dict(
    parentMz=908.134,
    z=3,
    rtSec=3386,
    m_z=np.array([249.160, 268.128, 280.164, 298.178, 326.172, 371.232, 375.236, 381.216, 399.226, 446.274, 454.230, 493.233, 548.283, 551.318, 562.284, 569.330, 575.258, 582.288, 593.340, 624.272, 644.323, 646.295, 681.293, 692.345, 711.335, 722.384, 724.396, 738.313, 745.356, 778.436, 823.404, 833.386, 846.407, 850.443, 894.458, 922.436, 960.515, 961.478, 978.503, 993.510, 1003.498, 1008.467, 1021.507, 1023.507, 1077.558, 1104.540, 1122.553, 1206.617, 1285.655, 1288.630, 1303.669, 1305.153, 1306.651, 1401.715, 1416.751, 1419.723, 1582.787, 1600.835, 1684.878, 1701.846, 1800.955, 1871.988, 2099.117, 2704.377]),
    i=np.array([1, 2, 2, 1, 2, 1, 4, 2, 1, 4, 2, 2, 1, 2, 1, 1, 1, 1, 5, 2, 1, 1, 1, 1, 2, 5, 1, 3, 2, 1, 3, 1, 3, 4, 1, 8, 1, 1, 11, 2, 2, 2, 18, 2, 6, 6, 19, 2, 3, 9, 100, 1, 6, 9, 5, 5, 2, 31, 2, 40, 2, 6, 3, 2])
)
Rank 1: YITDMGGIAVTPSIPEVQQEFASLR 99%
Molecular formula: C121H192N30O39S
Theoretical neutral mass: 2721.3684 Da
Explained intensity: 76%
Bonds covered: 17 of 24
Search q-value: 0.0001
Source protein: Ferritin (SAMN05444388_109126, A0A1M5S586)
Position in protein: 69-93
Species: Flavobacterium johnsoniae
Order not shown by the fragments: Y1-D4, P12-S13, E16-V17, S23-R25
Matched peaks: a2 (249.160); internal VTP-H2O (280.164); internal VTP (298.178); internal PEV (326.172); y3 (375.236); internal TPSI (399.226); y4 (446.274); internal PEVQ (454.230); b4 (493.233); internal PEVQQ (582.288); y5 (593.340); b5 (624.272); b6 (681.293); internal PEVQQE (711.335); y6 (722.384); b7 (738.313); b8-H2O (833.386); y7 (850.443); b9 (922.436); y8-NH3 (961.478); y8 (978.503); a10 (993.510); b10-H2O (1003.498); b10 (1021.507); b11-H2O (1104.540); b11 (1122.553); y10 (1206.617); y11-H2O (1285.655); b13-H2O (1288.630); y11 (1303.669); b14-H2O (1401.715); y12 (1416.751); b14 (1419.723); y14 (1600.835); y16 (1800.955); y17 (1871.988); y20 (2099.117)

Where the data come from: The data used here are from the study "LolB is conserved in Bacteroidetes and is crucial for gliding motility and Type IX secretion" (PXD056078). Species sampled: Flavobacterium johnsoniae. Peptides were produced with trypsin as the protease. Spectrometer: timsTOF Pro.